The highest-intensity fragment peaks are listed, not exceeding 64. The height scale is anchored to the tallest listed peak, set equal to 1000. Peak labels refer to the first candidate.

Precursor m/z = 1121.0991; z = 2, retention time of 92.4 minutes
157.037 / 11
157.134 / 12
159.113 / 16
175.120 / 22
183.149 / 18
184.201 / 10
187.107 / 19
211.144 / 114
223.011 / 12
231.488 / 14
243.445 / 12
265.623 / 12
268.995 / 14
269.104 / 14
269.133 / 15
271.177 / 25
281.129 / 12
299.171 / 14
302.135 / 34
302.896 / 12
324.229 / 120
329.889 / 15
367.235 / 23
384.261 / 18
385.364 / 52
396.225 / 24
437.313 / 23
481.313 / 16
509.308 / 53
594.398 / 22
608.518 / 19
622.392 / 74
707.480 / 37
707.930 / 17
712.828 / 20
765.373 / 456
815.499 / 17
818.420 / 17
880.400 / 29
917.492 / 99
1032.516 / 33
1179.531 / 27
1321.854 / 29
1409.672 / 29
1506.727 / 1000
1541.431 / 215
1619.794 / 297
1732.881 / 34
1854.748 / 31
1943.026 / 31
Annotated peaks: {"y1": 175.120, "y8": 818.420, "y9": 917.492, "y10": 1032.516, "y13": 1409.672, "y14": 1506.727, "y15": 1619.794, "y16": 1732.881, "y18": 1943.026, "b4": 299.171, "b5": 396.225, "b6": 509.308, "b7": 622.392, "a4": 271.177, "a6": 481.313, "a7": 594.398, "internal IP-CO": 183.149, "internal IP": 211.144, "internal IPL": 324.229, "internal IPLI": 437.313}
Rank 1: AGGIPLILPFTEDVAAAAEMVR
Confidence: 90%
Elemental formula: C101H165N25O30S; Explained intensity: 63%; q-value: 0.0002; Measured neutral mass: 2240.184 Da; Residues whose order the peaks leave open: A1-I4, F10-E12, A15-V21

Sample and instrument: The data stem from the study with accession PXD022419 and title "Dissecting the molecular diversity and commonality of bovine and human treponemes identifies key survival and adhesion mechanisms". Experimental condition: organism: Treponema phagedenis; material: cell pellet. enzyme=trypsin. The experiment used Q Exactive as its mass spectrometer.